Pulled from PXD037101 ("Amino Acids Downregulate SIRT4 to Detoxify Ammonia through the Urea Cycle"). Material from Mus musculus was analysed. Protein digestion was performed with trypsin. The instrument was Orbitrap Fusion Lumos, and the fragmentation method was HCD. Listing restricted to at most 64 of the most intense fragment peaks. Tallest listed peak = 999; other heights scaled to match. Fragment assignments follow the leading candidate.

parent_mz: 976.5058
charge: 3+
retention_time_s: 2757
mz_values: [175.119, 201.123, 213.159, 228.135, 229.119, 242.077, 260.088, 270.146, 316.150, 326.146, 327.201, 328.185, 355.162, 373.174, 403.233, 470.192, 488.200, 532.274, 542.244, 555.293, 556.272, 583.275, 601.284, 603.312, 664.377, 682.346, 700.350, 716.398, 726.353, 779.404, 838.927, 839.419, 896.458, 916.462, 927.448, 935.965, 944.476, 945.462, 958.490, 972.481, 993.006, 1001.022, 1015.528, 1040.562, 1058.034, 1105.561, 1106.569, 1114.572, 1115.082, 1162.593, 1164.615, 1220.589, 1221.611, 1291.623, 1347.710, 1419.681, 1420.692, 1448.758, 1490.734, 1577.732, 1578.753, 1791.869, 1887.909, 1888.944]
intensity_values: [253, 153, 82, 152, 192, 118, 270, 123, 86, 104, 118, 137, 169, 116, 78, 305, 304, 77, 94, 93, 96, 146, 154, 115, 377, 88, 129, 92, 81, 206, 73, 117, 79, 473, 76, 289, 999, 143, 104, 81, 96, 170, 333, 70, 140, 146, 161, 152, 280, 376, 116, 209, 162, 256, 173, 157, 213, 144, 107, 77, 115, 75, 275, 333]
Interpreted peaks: 175.119 = y(1), 201.123 = int(SI), 213.159 = int(LV), 228.135 = int(IN), 229.119 = int(ID), 242.077 = b(3)-H2O, 260.088 = b(3), 316.150 = int(SID), 326.146 = int(PNN), 327.201 = int(VIN), 328.185 = int(DLV), 355.162 = b(4)-H2O, 373.174 = b(4), 470.192 = b(5)-H2O, 488.200 = b(5), 583.275 = b(6)-H2O, 601.284 = b(6), 664.377 = y(5), 682.346 = b(7)-H2O, 700.350 = b(7), 726.353 = int(PNNNTK(+57.02)), 779.404 = y(6), 838.927 = y(13)^2+, 916.462 = y(7), 935.965 = y(15)-NH3^2+, 944.476 = y(15)^2+, 1001.022 = y(16)^2+, 1015.528 = y(8), 1040.562 = b(10), 1058.034 = y(17)^2+, 1105.561 = y(18)-H2O^2+, 1114.572 = y(18)^2+, 1115.082 = y(18)^2+ iso1, 1162.593 = y(9), 1347.710 = y(10), 1448.758 = y(11)
ID: DGSIDLVINLPNNNTK(+57.02)FVHDNYVIR
Confidence: leaning